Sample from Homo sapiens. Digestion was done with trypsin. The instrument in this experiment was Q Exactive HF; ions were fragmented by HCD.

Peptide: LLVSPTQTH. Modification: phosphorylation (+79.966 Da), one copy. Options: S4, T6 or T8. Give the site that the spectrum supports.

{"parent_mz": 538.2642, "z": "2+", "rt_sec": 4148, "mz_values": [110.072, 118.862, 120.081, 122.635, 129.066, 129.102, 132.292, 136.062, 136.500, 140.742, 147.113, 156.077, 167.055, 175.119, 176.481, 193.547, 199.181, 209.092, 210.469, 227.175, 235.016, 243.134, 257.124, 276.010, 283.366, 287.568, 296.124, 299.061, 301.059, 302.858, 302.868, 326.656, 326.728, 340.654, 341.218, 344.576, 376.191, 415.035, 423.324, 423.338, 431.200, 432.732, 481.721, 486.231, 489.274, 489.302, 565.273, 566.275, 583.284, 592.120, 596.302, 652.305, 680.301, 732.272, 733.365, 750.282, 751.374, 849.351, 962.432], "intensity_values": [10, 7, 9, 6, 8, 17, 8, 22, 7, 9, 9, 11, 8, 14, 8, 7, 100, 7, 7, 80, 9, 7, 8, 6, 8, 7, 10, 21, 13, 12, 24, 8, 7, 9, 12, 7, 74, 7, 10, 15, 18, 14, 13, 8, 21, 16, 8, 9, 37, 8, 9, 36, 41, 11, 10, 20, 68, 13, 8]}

y4 at 486.231 and y5 at 583.284: consistent with S4, not with T6. S4 accounts for y2 at 257.124, y4 at 486.231 and y5 at 583.284, which T8 cannot do. The peptide is LLVS[Phospho]PTQTH; the site is S4.

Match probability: 99%
Explained peaks: a2 = 199.181, b2 = 227.175, y7-H3PO4(2+) = 376.191, y7-H3PO4 = 751.374, y5 = 583.284, y6-H3PO4 = 652.305, precursor-H3PO4(2+) = 489.274, y6 = 750.282, y8-H3PO4(2+) = 432.732, y7 = 849.351, y8(2+) = 481.721, y6-H2O = 732.272, y1 = 156.077, immonium H = 110.072, y4 = 486.231, y8 = 962.432, y5-H2O = 565.273, y2 = 257.124, y6-H3PO4(2+) = 326.656